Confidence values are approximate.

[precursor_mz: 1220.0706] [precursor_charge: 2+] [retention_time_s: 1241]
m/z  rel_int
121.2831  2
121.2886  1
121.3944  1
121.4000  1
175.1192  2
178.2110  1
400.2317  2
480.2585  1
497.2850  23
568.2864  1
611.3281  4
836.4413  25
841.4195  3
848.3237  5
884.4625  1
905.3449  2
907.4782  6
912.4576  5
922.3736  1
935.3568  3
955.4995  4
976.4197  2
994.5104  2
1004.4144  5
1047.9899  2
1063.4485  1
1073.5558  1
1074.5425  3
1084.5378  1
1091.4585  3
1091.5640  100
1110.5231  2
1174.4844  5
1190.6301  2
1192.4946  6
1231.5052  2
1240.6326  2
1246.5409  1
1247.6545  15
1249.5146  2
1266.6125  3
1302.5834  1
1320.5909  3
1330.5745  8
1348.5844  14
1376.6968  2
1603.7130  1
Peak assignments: 175.12 (y1), 400.23 (y3), 497.29 (y4), 611.33 (y5), 836.44 (y7), 907.48 (y8), 994.51 (y9), 1091.56 (y10), 1190.63 (y11), 1247.65 (y12), 1376.70 (y13), 1047.99 (y20(2+)), 841.42 (b9), 912.46 (b10), 1063.45 (b11), 1192.49 (b12), 1249.51 (b13), 1348.58 (b14), 1603.71 (b17), 480.26 (y4-NH3), 1073.56 (y10-H2O), 1074.54 (y10-NH3), 1174.48 (b12-H2O), 1231.51 (b13-H2O), 1330.57 (b14-H2O), 884.46 (a10), 1320.59 (a14), 568.29 (PGGERA internal)
First choice: GSLSPGGERAC(+47.98)EGVPSAPQNPPQR
How sure: fairly high, 90%
Theoretical neutral mass: 2438.1244 Da
Mass error: +0.9 ppm
Explained intensity: 85%
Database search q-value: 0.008
From protein: Histone-lysine N-methyltransferase SETD5 (SETD5, Q9C0A6)
Species: Homo sapiens
Measured neutral mass: 2438.127 Da

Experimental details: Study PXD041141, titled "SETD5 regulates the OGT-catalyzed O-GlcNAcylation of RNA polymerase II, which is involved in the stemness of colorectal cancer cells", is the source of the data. Sample from Homo sapiens. Conditions of this sample: material: cells; genotype: overexpression of Flag-tagged SETD5 and OGT; treatment: Thiamet-G (OGA inhibitor); extract: anti-FLAG immunoprecipitation, SETD5 gel band in-gel tryptic digest. Protease: trypsin. These are HCD spectra acquired on Orbitrap Fusion Lumos.